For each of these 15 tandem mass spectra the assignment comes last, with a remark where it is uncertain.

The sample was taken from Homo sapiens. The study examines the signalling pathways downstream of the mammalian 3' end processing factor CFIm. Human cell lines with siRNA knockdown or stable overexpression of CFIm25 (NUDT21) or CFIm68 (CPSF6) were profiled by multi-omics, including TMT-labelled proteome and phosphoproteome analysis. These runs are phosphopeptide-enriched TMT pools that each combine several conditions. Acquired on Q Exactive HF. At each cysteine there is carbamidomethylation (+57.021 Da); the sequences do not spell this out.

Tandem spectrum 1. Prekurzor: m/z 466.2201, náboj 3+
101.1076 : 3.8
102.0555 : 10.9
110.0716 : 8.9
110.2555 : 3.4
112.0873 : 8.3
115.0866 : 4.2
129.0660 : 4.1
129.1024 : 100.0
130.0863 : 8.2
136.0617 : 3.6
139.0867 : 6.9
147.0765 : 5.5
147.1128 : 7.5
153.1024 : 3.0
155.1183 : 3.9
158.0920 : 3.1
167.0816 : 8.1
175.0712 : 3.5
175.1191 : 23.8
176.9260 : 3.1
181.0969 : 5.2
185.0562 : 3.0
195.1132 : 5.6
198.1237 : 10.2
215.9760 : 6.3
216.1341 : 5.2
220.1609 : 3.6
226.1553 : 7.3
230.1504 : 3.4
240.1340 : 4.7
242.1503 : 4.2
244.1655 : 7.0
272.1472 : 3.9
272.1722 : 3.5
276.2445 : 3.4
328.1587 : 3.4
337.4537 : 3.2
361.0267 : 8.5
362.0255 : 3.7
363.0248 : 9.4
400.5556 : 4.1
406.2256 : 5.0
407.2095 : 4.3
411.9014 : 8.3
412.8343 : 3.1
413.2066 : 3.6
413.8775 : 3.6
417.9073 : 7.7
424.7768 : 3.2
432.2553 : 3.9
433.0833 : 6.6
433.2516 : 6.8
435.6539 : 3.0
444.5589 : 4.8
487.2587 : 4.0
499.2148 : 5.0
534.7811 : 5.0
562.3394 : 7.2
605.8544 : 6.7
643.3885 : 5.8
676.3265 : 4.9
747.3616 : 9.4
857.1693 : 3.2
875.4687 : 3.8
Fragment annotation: none
Peptide call: no peptide assigned

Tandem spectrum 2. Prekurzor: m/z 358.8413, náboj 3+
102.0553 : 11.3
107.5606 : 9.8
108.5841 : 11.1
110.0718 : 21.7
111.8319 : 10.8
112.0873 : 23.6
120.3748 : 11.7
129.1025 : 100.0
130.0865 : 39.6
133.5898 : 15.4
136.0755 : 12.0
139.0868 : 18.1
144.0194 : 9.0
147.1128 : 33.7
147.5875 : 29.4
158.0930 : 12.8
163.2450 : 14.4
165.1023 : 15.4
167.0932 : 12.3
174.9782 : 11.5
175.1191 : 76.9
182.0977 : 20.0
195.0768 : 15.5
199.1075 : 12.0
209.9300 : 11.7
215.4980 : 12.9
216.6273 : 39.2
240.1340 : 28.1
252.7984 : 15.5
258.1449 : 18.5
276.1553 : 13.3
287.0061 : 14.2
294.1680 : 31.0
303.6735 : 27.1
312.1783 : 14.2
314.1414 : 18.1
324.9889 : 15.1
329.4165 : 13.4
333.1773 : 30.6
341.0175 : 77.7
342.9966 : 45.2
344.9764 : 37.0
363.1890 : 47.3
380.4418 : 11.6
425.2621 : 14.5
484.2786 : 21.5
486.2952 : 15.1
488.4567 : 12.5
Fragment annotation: none
Peptide call: no reliable match

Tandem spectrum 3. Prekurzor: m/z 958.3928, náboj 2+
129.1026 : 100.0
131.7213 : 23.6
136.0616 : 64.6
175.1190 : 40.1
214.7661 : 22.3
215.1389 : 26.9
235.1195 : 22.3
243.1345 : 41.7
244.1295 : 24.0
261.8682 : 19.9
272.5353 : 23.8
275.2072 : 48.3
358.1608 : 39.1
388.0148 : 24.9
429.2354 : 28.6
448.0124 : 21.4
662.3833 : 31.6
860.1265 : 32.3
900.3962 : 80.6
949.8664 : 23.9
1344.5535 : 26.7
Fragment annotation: none
Peptide call: unknown

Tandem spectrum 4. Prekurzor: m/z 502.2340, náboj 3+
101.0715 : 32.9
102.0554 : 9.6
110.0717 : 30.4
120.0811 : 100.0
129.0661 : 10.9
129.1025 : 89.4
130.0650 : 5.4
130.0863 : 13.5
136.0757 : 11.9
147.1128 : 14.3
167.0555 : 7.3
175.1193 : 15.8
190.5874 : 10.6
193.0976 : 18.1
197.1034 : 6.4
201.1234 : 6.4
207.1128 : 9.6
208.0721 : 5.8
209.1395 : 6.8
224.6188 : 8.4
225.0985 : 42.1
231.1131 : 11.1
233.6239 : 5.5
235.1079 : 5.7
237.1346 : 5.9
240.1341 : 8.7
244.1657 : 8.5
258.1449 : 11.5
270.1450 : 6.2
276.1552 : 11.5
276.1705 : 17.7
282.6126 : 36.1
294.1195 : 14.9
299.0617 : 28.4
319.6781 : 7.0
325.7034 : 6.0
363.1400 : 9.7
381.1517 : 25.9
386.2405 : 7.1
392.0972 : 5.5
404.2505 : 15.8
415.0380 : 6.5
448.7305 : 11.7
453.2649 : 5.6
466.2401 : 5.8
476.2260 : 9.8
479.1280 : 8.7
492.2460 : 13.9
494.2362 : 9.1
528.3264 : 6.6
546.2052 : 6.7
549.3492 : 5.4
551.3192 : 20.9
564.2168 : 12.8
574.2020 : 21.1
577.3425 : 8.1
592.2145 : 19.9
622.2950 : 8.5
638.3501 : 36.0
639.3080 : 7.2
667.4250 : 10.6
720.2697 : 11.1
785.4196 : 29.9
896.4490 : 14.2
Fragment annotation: 147.1128 = y1 | 276.1552 = y2 | 404.2505 = y3 | 551.3192 = y4 | 638.3501 = y5 | 319.6781 = y5++ | 785.4196 = y6 | 225.0985 = b2 | 392.0972 = b3 | 479.1280 = b4 | 592.2145 = b5 | 720.2697 = b6 | 129.1025 = y1-H2O | 130.0863 = y1-NH3 | 258.1449 = y2-H2O | 386.2405 = y3-H2O | 896.4490 = y7-NH3 | 448.7305 = y7-NH3++ | 294.1195 = b3-H3PO4 | 381.1517 = b4-H3PO4 | 494.2362 = b5-H3PO4 | 574.2020 = b5-H2O | 622.2950 = b6-H3PO4 | 197.1034 = a2 | 564.2168 = a5 | 201.1234 = SI internal | 207.1128 = FS-CO internal | 235.1079 = FS internal | 276.1705 = FK internal | 492.2460 = SFKE internal | 101.0715 = imm(Q) | 102.0554 = imm(E) | 110.0717 = imm(H) | 120.0811 = imm(F)
Peptide call: SHS[+79.9663]SIQFSFKEK, probable or SHSS[+79.9663]IQFSFKEK, outside chance
The site of the modification is ambiguous.
Share of listed intensity explained: 70%
Cleavages seen: 10 of 11
Protein: Protein DOP1A (DOP1A, Q5JWR5)
Species: Homo sapiens

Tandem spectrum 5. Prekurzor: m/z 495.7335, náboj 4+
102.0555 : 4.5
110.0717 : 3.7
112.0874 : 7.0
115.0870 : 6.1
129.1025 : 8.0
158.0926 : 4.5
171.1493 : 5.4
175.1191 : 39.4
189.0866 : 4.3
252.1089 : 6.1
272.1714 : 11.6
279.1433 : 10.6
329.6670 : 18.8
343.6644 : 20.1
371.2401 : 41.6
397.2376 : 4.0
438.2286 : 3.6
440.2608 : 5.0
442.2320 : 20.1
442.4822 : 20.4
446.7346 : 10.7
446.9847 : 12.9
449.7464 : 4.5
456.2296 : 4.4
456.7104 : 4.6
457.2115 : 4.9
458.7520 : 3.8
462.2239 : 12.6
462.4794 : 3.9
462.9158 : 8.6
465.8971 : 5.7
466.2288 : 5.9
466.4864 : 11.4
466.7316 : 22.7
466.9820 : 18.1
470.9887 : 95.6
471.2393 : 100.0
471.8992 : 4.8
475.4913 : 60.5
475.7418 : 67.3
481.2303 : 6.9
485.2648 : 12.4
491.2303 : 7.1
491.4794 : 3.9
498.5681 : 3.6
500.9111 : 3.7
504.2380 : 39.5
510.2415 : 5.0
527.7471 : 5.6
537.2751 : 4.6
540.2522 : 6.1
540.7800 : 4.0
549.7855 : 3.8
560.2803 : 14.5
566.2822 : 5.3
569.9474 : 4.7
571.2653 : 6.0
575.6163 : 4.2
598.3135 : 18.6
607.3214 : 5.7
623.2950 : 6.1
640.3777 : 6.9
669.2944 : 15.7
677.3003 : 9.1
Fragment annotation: none
Peptide call: unassigned

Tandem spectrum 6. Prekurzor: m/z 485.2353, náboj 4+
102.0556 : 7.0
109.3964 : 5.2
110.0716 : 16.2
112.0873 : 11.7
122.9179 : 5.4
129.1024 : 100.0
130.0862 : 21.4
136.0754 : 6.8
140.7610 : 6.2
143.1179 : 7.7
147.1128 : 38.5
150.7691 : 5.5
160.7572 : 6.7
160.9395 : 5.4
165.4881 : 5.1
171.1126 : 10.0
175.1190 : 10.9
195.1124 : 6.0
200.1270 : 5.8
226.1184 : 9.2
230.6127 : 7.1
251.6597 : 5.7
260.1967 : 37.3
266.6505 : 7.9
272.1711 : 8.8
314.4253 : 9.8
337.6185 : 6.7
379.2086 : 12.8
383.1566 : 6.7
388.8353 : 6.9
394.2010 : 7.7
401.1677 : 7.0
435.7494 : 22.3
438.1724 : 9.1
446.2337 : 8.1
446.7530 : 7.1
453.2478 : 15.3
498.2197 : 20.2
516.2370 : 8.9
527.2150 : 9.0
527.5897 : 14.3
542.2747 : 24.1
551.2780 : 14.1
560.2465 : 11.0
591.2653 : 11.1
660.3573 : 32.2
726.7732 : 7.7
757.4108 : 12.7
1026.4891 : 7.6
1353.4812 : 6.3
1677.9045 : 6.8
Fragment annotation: none
Peptide call: unknown

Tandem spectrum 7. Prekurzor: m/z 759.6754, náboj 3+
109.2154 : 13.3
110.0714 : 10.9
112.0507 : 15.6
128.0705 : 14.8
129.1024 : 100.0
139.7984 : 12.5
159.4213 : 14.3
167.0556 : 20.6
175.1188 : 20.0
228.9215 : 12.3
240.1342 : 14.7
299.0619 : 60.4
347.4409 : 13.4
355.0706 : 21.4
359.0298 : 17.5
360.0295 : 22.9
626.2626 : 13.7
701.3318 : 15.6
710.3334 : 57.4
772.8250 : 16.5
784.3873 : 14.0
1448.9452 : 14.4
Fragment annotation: none
Peptide call: no reliable match

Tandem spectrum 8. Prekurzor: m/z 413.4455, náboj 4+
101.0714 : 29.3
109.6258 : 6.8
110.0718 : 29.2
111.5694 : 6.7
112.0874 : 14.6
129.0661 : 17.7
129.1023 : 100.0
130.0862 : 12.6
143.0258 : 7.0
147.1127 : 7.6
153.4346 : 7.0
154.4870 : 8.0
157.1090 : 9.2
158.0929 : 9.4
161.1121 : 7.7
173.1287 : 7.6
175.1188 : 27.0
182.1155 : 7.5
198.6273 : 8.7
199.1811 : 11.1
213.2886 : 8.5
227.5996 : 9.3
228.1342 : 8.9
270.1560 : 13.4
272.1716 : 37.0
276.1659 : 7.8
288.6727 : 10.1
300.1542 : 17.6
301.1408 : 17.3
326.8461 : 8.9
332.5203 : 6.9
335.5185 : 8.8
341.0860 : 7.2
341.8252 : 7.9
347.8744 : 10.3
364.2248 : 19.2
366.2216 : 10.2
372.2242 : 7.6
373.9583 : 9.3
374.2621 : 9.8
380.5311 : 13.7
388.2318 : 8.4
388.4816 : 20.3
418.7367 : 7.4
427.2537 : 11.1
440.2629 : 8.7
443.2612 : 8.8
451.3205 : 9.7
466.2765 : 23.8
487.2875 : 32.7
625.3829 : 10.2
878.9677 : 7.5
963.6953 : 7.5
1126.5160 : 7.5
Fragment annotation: none
Peptide call: unknown

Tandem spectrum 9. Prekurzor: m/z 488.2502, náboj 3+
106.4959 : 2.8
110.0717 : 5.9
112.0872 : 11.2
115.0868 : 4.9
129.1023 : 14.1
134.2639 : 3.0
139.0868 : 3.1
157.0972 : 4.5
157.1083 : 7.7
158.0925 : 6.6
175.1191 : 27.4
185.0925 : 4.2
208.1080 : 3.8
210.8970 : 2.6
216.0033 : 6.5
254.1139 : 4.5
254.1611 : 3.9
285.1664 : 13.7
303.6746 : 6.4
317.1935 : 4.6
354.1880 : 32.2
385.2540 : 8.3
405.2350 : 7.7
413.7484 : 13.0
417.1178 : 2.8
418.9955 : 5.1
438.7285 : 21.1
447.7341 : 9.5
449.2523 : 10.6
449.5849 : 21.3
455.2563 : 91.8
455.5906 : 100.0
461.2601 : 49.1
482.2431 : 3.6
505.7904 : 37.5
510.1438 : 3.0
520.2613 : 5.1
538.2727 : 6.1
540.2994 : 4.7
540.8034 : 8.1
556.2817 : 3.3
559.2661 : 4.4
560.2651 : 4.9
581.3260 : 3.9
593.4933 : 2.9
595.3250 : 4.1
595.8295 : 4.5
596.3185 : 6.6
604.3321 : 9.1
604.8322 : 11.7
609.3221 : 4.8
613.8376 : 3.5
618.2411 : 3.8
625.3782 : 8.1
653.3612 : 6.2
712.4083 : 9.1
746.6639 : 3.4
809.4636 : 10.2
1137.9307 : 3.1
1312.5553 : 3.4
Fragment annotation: none
Peptide call: none found

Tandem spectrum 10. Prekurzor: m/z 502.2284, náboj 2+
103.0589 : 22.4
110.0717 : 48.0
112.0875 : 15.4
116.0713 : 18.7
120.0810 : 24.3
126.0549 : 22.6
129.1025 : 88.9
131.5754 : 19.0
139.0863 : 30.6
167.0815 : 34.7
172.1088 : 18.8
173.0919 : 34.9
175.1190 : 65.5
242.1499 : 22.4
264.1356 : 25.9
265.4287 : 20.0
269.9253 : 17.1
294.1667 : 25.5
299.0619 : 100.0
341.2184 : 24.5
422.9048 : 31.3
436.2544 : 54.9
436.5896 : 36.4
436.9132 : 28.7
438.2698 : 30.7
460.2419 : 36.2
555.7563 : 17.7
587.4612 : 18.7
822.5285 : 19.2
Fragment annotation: none
Peptide call: not identified

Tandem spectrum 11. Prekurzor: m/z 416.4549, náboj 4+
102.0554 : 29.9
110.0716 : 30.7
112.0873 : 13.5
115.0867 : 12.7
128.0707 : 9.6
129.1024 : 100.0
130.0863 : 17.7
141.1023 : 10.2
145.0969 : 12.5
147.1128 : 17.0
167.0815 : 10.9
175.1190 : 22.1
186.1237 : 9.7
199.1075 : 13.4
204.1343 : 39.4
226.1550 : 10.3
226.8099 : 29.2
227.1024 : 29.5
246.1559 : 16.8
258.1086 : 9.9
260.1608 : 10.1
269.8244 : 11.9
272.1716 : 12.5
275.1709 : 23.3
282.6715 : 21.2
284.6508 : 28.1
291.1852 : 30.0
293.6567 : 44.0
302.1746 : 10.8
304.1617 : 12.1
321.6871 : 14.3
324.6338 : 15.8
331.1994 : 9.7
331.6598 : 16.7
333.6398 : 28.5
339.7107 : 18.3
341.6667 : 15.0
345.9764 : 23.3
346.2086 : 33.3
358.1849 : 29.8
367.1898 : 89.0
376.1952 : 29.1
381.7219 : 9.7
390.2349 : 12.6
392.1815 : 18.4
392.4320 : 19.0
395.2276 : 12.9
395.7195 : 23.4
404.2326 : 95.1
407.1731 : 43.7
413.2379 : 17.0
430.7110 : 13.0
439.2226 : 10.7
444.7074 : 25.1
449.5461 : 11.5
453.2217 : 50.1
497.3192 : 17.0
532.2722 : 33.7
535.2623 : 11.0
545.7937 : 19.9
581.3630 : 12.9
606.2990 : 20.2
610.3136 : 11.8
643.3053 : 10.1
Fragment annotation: 147.1128 = y1 | 204.1343 = y2 | 275.1709 = y3 | 346.2086 = y4 | 532.2722 = y6 | 453.2217 = b7++ | 129.1024 = y1-H2O | 130.0863 = y1-NH3 | 186.1237 = y2-H2O | 643.3053 = y7-H2O | 581.3630 = b5-H3PO4 | 291.1852 = b5-H3PO4++ | 331.6598 = b5-NH3++ | 339.7107 = b6-H3PO4++ | 404.2326 = b7-H3PO4++ | 444.7074 = b7-NH3++ | 545.7937 = b10-H3PO4++ | 610.3136 = b11-H3PO4++ | 258.1086 = GEA internal | 102.0554 = imm(E) | 112.0873 = imm(R-NH3)
Peptide call: RRKAS[+79.9663]PEPEGEAAGK, secure
Share of listed intensity explained: 42%
Cleavages seen: 6 of 14
Protein: Interferon regulatory factor 2-binding protein 1 (IRF2BP1, Q8IU81)
Species: Homo sapiens

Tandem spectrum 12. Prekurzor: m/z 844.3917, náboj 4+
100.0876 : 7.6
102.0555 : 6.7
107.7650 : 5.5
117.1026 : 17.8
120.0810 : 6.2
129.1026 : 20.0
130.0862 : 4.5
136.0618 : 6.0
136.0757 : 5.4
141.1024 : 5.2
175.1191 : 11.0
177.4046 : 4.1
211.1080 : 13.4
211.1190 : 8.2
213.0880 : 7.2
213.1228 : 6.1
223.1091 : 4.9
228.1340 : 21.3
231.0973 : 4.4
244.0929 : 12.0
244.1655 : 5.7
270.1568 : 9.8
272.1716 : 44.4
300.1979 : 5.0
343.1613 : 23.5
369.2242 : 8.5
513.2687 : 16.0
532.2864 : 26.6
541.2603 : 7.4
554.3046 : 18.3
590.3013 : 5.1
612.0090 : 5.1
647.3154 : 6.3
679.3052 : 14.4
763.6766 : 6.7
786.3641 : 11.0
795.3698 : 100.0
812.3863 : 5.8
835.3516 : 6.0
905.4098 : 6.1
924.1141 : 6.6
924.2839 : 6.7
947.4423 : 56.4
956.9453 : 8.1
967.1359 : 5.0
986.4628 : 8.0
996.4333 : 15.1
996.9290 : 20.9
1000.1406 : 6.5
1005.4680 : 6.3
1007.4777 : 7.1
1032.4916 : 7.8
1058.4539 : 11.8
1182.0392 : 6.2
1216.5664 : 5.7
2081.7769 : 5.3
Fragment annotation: none
Peptide call: unknown

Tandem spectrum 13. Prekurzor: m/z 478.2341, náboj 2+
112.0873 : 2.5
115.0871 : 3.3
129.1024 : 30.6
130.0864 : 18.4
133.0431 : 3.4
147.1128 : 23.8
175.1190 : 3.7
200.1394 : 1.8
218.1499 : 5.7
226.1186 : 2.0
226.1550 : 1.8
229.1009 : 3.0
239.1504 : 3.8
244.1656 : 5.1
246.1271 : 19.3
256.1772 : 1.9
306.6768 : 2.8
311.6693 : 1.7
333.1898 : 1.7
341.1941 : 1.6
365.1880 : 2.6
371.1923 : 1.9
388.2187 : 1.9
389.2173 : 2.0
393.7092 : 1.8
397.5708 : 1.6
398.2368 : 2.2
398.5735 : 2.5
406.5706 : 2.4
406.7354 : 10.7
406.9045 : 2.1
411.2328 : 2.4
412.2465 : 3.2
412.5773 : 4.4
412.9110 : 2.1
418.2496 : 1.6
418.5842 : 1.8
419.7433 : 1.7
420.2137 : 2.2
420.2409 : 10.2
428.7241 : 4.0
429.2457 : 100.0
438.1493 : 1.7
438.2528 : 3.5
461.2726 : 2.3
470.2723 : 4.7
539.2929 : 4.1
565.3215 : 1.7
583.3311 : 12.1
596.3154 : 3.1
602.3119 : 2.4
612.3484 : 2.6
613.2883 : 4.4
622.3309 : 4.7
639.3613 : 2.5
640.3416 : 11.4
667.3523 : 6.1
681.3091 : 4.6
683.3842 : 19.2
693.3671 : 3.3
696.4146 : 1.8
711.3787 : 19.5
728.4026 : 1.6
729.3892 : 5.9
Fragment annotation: 147.1128 = y1 | 218.1499 = y2 | 256.1772 = b2 | 470.2723 = b4 | 129.1024 = y1-H2O | 130.0864 = y1-NH3 | 200.1394 = y2-H2O | 388.2187 = y4-H3PO4 | 602.3119 = y6-H3PO4 | 239.1504 = b2-NH3 | 539.2929 = b5-H3PO4 | 640.3416 = b6-H3PO4 | 711.3787 = b7-H3PO4 | 429.2457 = precursor-H3PO4++ | 112.0873 = imm(R-NH3)
Peptide call: VRVDS[+79.9663]TAK, favoured or VRVDST[+79.9663]AK, outside chance
The site of the modification is ambiguous.
Protein: T-complex protein 1 subunit beta (CCT2, P78371)
Species: Homo sapiens

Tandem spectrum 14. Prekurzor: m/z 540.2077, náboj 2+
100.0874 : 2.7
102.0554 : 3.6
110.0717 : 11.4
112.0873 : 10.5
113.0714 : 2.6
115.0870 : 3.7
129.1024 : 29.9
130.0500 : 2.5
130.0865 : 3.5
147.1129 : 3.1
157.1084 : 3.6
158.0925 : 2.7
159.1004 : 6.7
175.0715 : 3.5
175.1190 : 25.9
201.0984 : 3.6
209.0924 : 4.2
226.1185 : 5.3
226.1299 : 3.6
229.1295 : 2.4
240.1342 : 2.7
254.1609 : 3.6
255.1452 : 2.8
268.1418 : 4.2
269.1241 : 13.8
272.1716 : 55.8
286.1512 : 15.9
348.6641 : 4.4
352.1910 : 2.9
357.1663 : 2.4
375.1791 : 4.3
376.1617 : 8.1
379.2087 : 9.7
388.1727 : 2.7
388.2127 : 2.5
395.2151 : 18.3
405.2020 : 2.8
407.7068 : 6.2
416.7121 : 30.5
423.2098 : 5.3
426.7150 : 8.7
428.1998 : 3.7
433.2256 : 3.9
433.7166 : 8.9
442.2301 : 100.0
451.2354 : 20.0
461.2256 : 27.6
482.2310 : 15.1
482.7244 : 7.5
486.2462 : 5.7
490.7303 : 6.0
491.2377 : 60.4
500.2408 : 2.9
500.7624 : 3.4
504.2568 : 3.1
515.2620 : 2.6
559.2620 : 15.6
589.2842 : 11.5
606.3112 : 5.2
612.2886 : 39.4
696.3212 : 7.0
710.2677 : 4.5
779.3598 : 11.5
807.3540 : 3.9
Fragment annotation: none
Peptide call: no reliable match

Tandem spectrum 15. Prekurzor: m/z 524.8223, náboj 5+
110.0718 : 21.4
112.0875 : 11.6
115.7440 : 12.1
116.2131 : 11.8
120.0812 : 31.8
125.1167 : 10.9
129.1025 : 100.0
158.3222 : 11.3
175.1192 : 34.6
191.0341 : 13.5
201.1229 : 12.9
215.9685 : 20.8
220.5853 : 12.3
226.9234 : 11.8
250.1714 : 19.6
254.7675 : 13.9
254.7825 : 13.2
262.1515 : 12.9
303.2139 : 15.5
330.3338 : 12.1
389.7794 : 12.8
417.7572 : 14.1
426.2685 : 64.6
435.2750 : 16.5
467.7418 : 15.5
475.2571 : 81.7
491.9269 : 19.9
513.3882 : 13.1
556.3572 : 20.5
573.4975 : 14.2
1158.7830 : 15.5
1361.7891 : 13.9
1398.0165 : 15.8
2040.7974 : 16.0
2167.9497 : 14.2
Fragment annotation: none
Peptide call: no peptide assigned